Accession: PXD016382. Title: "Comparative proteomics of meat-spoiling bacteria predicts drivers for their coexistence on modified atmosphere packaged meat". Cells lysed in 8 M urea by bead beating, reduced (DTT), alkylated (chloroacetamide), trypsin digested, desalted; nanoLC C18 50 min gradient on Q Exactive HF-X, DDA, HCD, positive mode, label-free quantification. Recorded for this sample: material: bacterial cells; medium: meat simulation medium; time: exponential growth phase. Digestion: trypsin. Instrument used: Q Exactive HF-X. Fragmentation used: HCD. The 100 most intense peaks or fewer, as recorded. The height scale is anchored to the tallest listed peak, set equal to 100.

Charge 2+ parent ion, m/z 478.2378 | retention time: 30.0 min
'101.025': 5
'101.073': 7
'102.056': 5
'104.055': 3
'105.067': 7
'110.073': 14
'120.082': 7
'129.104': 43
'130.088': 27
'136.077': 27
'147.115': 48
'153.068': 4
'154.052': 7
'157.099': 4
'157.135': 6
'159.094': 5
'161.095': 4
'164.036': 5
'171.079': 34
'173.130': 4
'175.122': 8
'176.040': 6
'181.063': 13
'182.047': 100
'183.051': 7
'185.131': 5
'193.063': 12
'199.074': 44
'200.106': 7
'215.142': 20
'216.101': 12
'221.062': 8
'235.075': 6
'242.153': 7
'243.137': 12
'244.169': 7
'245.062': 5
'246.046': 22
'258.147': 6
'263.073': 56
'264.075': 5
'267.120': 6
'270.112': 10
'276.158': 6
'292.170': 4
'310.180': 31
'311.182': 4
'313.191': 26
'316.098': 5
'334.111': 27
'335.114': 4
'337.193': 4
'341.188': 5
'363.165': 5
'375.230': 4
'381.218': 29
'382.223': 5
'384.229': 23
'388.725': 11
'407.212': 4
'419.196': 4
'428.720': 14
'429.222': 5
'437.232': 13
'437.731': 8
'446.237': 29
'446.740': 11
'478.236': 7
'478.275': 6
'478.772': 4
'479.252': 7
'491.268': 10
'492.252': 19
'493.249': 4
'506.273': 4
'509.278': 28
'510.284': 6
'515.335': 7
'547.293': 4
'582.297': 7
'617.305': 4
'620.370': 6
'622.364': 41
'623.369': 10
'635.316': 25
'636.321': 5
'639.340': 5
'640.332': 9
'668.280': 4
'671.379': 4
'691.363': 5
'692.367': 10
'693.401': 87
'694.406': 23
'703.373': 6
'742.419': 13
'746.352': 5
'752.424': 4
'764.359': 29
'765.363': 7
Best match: DM[+15.9949]AIQAYK
Assignment confidence: very strong, 99%
Backbone bonds with an ion: 6 of 7
Order not fixed by the main ion series: D1-M2
Explained peaks: imm Q at 101.073; imm M at 104.055; y(1)-H2O at 129.104; y(1)-NH3 at 130.088; imm Y at 136.077; y(1) at 147.115; b(2)-CH4SO at 199.074; a(2) at 235.075; b(2)-H2O at 245.062; b(2) at 263.073; b(2) 13C at 264.075; b(3)-CH4SO at 270.112; y(2)-H2O at 292.170; y(2) at 310.180; y(2) 13C at 311.182; int AIQ at 313.191; b(3)-H2O at 316.098; b(3) at 334.111; b(3) 13C at 335.114; y(3) at 381.218; y(3) 13C at 382.223; int AIQA at 384.229; precursor-CH4SO(2+) at 446.237; precursor-CH4SO(2+) 13C at 446.740; precursor(2+) at 478.236; y(4)-H2O at 491.268; y(4)-NH3 at 492.252; y(4) at 509.278; y(4) 13C at 510.284; b(6)-CH4SO at 582.297; y(5) at 622.364; y(5) 13C at 623.369; y(6) at 693.401; y(6) 13C at 694.406